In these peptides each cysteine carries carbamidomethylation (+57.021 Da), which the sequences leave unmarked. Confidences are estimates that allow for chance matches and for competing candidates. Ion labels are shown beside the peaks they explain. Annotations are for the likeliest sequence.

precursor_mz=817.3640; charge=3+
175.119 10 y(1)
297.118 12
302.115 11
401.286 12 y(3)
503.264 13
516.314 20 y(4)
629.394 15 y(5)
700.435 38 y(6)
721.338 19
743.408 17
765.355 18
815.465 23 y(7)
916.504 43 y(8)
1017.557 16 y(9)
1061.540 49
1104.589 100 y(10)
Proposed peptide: ESNEDEGEGEGGGVSTTDALDLLR
Confidence: 0.90
Formula: C97H156N28O46 | Organism: Chlamydomonas reinhardtii | Neutral mass: 2449.070 Da | Residues the ladder does not order: E1-V14

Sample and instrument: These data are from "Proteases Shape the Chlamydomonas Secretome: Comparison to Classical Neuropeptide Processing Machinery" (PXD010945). Derived from Chlamydomonas reinhardtii. Sample conditions: material: soluble secretome of mating gametes; extract: SDS-PAGE gel slice, tryptic digest. The digest was prepared with trypsin. Instrument | Orbitrap Fusion.